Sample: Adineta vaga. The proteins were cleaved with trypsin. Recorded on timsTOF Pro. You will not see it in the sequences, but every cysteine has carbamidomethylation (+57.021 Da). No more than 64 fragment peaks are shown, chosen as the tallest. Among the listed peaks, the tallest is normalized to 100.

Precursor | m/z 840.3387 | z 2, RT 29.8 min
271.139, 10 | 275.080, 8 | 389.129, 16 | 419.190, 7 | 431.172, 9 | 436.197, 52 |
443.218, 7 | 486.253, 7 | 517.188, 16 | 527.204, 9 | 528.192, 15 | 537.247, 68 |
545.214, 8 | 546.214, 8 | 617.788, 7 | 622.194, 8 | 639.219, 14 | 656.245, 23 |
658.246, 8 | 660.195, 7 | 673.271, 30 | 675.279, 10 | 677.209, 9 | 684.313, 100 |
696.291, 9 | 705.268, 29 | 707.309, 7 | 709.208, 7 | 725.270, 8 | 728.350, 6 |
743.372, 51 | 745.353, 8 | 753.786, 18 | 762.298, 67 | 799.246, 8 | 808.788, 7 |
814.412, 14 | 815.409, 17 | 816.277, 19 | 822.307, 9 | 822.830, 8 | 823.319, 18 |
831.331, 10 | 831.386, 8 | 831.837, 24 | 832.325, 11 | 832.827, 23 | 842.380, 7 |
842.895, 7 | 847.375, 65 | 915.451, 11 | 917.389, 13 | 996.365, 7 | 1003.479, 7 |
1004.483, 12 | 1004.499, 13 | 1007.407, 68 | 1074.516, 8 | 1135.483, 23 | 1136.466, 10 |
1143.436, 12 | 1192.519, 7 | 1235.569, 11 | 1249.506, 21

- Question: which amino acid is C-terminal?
  Arginine, symbol R.

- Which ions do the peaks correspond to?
  * 684.31 = y5
* 537.25 = y4
* 1007.41 = y7
* 762.30 = y11²⁺
* 847.38 = y6
* 436.20 = y3
* 673.27 = b6
* 705.27 = y10²⁺
* 831.84 = parent-NH3²⁺
* 656.25 = b6-NH3
* 1249.51 = y9
* 816.28 = b7-NH3
* 753.79 = y11-NH3²⁺
* 528.19 = b5-NH3
* 1143.44 = b9
* 271.14 = b3
* 831.33 = parent-H2O²⁺
* 527.20 = b5-H2O
* 431.17 = b4
* 275.08 = internal-NC
* 545.21 = b5
* 996.37 = b8

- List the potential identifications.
  #1 GVNCNQCYFTCTR, high, 99%

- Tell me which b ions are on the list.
  b3, b4, b5, b6, b8 and b9.

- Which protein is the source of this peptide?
  Uncharacterized protein (XAT740_LOCUS1668, A0A813QYD4, Adineta ricciae), residues 153 to 165; it is shared, with other genes numbering 1.

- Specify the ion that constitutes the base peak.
  Identity of m/z 684.313: y5 - the last 5 residues (FTCTR), charge 1+.